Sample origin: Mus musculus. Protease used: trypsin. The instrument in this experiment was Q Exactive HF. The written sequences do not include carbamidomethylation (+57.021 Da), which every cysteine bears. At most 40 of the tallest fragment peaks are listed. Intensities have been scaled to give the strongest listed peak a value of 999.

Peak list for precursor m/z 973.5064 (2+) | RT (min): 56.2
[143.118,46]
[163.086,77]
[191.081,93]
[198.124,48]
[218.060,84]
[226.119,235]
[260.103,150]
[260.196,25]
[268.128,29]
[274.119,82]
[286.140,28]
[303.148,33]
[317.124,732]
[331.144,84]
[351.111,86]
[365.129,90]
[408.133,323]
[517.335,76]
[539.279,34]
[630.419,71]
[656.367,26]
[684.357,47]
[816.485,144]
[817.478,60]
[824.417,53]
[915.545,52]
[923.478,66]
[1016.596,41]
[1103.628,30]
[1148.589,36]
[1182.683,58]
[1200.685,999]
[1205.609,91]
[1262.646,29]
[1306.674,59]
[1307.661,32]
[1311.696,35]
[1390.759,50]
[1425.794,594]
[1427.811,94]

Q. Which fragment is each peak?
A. y2 260.196, y5 517.335, y6 630.419, y8 816.485, y9 915.545, y10 1016.596, y11 1103.628, y12 1200.685, y14 1425.794, b1 191.081, b2 351.111, b3 408.133, y12-H2O 1182.683, y13-NH3(2+) 656.367, a1 163.086, int. PQ-CO 198.124, int. CG 218.060, int. PQ 226.119, int. PST-H2O 268.128, int. PST 286.140, int. CGL 331.144

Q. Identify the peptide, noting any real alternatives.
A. (carb)-FCGLPQPSTVGELGTVLK
Estimated confidence: 90%

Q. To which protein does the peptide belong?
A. Myeloperoxidase (Mpo, P11247), residues 579 to 596.

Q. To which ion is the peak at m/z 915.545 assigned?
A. The ion y9 gives the peak at m/z 915.545; it corresponds to the last 9 residues (VGELGTVLK), charge 1+.

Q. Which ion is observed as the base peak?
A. m/z 1200.685 is due to y12, that is, the last 12 residues (PSTVGELGTVLK), charge 1+.

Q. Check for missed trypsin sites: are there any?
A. Missed cleavages: none.